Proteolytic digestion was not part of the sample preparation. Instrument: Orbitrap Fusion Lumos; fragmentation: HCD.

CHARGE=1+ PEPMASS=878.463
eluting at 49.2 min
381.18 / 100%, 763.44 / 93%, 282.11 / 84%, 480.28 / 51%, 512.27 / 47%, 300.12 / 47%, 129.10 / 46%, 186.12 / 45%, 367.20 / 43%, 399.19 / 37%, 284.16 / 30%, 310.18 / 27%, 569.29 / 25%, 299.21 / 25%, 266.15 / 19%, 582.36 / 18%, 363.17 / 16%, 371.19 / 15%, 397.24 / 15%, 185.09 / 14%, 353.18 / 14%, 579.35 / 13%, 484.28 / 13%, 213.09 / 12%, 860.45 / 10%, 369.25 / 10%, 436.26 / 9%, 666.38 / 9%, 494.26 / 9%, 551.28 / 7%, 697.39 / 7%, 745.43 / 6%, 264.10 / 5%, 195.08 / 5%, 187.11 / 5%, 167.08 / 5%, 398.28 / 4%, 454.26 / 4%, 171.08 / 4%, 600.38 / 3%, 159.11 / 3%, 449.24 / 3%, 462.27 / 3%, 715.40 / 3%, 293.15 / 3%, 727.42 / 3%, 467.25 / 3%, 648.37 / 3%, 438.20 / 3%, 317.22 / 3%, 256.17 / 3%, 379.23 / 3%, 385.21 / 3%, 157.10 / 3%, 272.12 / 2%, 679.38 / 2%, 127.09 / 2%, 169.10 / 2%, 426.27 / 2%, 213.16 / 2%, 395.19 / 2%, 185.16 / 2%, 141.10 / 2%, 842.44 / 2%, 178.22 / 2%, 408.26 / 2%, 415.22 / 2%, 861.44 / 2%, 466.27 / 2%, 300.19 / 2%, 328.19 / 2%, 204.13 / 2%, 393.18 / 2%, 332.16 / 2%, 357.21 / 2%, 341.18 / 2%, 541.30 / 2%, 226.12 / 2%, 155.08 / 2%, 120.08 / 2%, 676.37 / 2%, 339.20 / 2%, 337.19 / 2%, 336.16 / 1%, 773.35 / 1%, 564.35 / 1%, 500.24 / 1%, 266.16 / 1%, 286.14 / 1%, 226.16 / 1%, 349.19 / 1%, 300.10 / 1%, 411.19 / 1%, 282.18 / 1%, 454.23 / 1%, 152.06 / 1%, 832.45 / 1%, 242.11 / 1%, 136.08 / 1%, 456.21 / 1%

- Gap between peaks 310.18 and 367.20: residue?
  The interval measures 57.02 and matches glycine (G), residue mass 57.02.

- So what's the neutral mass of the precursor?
  (m/z − 1.00728) × 1 = 877.456 Da.

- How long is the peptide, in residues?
  A total of 8 residues.

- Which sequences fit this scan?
    DPSVLGKY (firm, 99%)

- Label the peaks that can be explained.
  381.18 b4-H2O, 763.44 y7, 480.28 y4, 512.27 b5, 300.12 b3, 186.12 internal-GK, 367.20 y3, 399.19 b4, 284.16 internal-PSV, 310.18 y2, 569.29 b6, 299.21 internal-LGK, 266.15 internal-PSV-H2O, 582.36 internal-PSVLGK, 371.19 a4, 397.24 internal-PSVL, 185.09 a2, 579.35 y5, 484.28 a5, 213.09 b2, 860.45 precursor-H2O, 666.38 y6, 494.26 b5-H2O, 551.28 b6-H2O, 697.39 b7, 745.43 y7-H2O, 187.11 internal-SV, 398.28 internal-VLGK, 454.26 internal-PSVLG, 159.11 internal-SV-CO, 462.27 y4-H2O, 648.37 y6-H2O, 272.12 a3, 679.38 b7-H2O, 169.10 internal-SV-H2O, 213.16 internal-VL, 185.16 internal-VL-CO, 861.44 precursor-NH3, 300.19 internal-SVL, 357.21 internal-SVLG, 541.30 a6, 349.19 y3-H2O, 282.18 internal-SVL-H2O, 136.08 imm(Y)

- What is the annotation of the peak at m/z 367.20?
  The signal at m/z 367.20 is annotated y3: the last 3 residues (GKY), charge 1+.

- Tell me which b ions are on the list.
  b2, b3, b4, b5, b6 and b7.

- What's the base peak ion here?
  It is b4-H2O at m/z 381.18: the first 4 residues (DPSV), charge 1+ after loss of water.

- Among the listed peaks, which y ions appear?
  y2, y3, y4, y5, y6 and y7.